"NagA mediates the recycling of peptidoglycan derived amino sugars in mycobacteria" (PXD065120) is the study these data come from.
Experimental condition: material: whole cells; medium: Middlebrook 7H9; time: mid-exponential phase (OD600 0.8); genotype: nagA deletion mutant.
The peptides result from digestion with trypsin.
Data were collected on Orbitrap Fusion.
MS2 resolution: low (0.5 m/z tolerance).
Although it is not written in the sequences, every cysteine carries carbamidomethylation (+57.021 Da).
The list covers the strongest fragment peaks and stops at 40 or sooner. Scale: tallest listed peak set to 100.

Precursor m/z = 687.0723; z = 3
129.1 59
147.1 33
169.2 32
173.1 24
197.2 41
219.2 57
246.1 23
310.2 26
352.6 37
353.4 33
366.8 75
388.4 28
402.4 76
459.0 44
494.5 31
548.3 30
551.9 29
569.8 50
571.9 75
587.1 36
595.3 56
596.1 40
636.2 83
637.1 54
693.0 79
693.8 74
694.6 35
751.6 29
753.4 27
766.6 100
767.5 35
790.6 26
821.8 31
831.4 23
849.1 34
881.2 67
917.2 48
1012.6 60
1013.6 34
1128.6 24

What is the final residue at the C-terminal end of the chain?
Residue: lysine (K).

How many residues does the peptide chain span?
19 residues in total.

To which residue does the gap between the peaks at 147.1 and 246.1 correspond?
A residue mass of 99.1, that of valine (V), matches the observed gap of 99.0.

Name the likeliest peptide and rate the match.
TRHSLHALADSVVLLTVVK (confidence 99%)

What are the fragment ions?
402.4: b7++, 366.8: b6++, 129.1: y1-H2O+, 595.3: b5+ or b11++, 459.0: b8++, 147.1: y1+, 494.5: b9++, 551.9: b10++, 753.4: y7-H2O+, 173.1: y3++, 246.1: y2+

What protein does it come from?
Cupin domain protein (MSMEG_5707, A0R452), residues 93 to 111 (shared; other genes: 1).

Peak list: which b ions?
b6, b7, b8, b9 and b10.

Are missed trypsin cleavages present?
The sequence shows 1: after R2.

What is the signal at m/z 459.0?
That peak, m/z 459.0, is b8++: the first 8 residues (TRHSLHAL), charge 2+.